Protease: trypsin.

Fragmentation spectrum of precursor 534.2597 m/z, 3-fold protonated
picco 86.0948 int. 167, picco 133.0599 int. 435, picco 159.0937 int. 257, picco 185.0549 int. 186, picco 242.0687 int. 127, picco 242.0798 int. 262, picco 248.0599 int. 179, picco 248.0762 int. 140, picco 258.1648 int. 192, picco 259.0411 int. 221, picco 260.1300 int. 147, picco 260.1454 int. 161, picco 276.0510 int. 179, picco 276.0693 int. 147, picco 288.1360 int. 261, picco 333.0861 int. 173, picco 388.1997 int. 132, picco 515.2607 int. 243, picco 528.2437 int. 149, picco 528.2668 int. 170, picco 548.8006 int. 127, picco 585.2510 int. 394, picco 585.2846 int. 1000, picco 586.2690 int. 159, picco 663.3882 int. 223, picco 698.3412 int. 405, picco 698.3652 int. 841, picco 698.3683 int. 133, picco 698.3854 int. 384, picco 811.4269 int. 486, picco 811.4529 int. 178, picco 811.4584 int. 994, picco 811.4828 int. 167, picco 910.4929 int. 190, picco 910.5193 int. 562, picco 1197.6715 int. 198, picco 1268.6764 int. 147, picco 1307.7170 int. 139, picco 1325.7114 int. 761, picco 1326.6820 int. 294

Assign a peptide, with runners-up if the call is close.
DC[Carbamidomethyl]GATWVILGHSER (0.99)

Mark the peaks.
528.24 y4, 585.28 y5 +G, 698.37 y6 +L, 811.45 y7 +I, 910.52 y8 +V, 548.80 y9^2+ +W, 1197.67 y10 +T, 1268.68 y11 +A, 1325.71 y12 +G, 276.07 b2 +DC[Carbamidomethyl], 333.09 b3 +G, 1307.72 y12-H2O, 248.08 a2, 260.15 int. TW-CO, 288.14 int. TW, 86.09 imm. L/I, 159.09 imm. W

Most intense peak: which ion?
m/z 585.2846 = y5; the last 5 residues (GHSER), charge 1+.